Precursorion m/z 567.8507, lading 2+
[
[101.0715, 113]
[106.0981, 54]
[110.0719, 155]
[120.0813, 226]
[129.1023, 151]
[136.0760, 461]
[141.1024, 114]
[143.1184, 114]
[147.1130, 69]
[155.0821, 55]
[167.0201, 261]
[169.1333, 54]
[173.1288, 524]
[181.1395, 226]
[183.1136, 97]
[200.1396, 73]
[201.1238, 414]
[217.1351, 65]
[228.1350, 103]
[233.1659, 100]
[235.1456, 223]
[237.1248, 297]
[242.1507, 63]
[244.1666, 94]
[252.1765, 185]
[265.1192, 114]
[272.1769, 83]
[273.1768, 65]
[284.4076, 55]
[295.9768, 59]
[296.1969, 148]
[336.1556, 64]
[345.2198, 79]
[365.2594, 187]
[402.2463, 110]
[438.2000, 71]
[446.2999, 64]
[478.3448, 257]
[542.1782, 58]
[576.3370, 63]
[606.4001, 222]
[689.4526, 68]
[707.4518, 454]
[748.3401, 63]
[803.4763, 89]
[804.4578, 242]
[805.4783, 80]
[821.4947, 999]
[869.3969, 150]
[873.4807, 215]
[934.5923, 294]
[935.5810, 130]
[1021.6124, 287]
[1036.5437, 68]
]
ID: LSINTQLLAR[Label:13C(6)] [0.99]
Modified residues: a heavy SILAC label on R10; Error: +0.4 ppm; Matched intensity: 49%; Bond coverage: 9 of 9; Source protein: Dimethyladenosine transferase (DIMT1, Q9UNQ2); Protein's organism: Homo sapiens
Peak labels: y1 181.1395; y2 252.1765; y3 365.2594; y4 478.3448; y5 606.4001; y6 707.4518; y7 821.4947; y9 1021.6124; b2 201.1238; y7-H2O^2 402.2463; b2-H2O 183.1136; b3-H2O 296.1969; a2 173.1288; internal IN-CO 200.1396; internal IN 228.1350; internal QL 242.1507; Imm-Q 101.0715

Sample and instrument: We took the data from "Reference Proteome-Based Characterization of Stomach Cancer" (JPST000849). Sample from Homo sapiens. Conditions of this sample: strain: SNU-1; material: cells; health: stomach cancer; fraction: fraction 7. The proteins underwent trypsin digestion. Instrument: Q Exactive; fragmentation: HCD.